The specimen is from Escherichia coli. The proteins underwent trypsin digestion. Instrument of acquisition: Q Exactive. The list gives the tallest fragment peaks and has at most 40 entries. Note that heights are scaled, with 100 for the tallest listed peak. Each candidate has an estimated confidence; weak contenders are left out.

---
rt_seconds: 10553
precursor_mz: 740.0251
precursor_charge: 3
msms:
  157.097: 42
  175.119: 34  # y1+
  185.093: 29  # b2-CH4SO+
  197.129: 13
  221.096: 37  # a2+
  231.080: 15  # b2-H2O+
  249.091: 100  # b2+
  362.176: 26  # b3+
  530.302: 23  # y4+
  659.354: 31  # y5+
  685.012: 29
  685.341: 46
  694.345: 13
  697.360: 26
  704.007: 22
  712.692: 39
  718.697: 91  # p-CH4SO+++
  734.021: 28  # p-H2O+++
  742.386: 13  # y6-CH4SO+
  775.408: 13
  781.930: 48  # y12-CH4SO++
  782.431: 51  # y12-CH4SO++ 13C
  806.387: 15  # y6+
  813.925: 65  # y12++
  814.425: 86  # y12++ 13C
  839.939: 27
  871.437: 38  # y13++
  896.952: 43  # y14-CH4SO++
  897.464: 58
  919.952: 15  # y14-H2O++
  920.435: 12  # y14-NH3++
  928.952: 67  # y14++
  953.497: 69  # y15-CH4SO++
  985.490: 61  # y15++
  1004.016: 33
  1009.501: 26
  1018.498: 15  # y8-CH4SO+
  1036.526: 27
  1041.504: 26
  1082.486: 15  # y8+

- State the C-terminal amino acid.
  R, arginine.

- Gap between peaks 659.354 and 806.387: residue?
  The two peaks differ by 147.033; this matches methionine (M) with oxidation, residue mass 147.035.

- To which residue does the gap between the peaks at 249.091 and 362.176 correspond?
  That is a gap of 113.085, so it matches leucine or isoleucine (L/I) (residue mass 113.084).

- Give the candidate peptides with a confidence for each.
  M[Oxidation]TLDDFRIKFEM[Oxidation]EQNLR
P(correct): 0.99

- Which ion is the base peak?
  mz=249.091; ion=b2+; description=the first 2 residues (MT), charge 1+

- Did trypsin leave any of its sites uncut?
  2 in total, after R7 and K9.

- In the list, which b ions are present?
  b2 and b3.